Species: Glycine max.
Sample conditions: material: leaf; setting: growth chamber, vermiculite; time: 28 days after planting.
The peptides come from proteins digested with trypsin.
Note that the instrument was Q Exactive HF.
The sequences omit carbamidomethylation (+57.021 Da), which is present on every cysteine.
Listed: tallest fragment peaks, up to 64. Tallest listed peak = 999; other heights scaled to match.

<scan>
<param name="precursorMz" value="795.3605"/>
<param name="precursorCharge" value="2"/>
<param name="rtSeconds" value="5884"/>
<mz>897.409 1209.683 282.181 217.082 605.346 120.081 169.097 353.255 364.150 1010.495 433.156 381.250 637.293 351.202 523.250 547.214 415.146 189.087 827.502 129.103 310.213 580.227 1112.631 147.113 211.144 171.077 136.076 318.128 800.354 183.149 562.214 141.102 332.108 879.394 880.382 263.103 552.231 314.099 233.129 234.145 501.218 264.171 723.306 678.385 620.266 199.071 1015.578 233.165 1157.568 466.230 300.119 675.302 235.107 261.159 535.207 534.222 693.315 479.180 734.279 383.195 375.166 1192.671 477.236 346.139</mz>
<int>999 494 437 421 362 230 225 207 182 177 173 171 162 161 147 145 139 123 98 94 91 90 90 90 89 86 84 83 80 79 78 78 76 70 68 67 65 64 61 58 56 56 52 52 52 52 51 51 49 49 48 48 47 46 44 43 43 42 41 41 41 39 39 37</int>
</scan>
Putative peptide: TDTDFLPYNGDGFK [0.99]
Chemical formula: C72H100N16O25
Precursor error: +1.2 ppm
Bond coverage: 11 of 13
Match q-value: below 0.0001
Measured neutral mass: 1588.706 Da
Order taken from the database: T1-D2, G12-F13
Marked peaks: 120.081 (immonium F), 129.103 (y1-H2O), 136.076 (immonium Y), 147.113 (y1), 183.149 (int LP-CO), 189.087 (a2), 199.071 (b2-H2O), 211.144 (int LP), 217.082 (b2), 233.165 (int FL-CO), 235.107 (int DF-CO), 261.159 (int FL), 263.103 (int DF), 300.119 (b3-H2O), 314.099 (int DTD-H2O), 318.128 (b3), 332.108 (int DTD), 346.139 (int TDF-H2O), 351.202 (y3), 364.150 (int TDF), 375.166 (int PYN), 415.146 (b4-H2O), 433.156 (b4), 466.230 (y4), 477.236 (int TDFL), 479.180 (int DTDF), 523.250 (y5), 547.214 (int PYNGD), 552.231 (a5), 562.214 (b5-H2O), 580.227 (b5), 620.266 (y6-NH3), 637.293 (y6), 675.302 (b6-H2O), 693.315 (b6), 800.354 (y7), 879.394 (y8-H2O), 880.382 (y8-NH3), 897.409 (y8), 1010.495 (y9), 1157.568 (y10)
Likely co-fragmented peptide: APLVPPSTPVVNALSK, 2+, precursor 795.47. Ions: 169.097 (b2), 234.145 (y2), 282.181 (b3), 381.250 (b4), 827.502 (y8), 1015.578 (y10), 1112.631 (y11), 1209.683 (y12)